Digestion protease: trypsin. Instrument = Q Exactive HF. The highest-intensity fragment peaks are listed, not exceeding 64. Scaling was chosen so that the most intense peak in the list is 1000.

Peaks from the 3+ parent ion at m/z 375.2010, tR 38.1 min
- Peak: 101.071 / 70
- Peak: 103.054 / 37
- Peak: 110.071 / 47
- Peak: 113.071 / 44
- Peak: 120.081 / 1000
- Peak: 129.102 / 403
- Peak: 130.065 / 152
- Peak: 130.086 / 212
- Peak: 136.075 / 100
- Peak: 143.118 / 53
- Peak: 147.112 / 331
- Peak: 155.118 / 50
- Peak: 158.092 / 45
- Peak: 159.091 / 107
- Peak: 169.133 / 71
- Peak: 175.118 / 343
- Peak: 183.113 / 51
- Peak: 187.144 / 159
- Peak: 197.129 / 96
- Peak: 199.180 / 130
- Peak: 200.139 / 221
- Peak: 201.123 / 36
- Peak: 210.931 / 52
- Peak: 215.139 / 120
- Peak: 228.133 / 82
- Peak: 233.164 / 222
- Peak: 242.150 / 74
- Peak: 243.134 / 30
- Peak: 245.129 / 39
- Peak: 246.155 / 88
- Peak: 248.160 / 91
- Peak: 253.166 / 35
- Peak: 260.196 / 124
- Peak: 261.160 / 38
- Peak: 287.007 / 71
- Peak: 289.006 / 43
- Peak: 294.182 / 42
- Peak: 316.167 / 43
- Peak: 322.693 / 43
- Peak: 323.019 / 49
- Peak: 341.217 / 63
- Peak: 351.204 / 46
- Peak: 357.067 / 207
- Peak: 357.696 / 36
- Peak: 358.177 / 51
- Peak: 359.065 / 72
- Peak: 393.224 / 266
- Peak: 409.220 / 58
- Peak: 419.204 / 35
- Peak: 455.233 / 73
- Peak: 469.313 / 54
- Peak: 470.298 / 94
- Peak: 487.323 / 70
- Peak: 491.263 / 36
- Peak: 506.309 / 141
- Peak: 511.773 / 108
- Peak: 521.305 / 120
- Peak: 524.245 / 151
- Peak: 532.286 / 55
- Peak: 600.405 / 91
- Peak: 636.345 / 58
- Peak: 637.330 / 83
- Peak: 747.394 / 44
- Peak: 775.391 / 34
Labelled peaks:
120.081  immonium F
129.102  y1-H2O+
130.086  y1-NH3+
147.112  y1+
159.091  immonium W
187.144  a2+
197.129  b2-H2O+
215.139  b2+
248.160  y2+
419.204  internal RFD
455.233  y7++
491.263  y4+
511.773  y8++
532.286  internal LRFD
Putative peptide: TLRFDGWTK
How sure: 99%
Mods: none
Elemental formula: C52H78N14O14
Calculated mass: 1122.5822 Da
Intensity explained: 40%
Bond coverage: 5 of 8
Measured neutral mass: 1122.581 Da
Residues the ladder does not order: R3-D5, G6-W7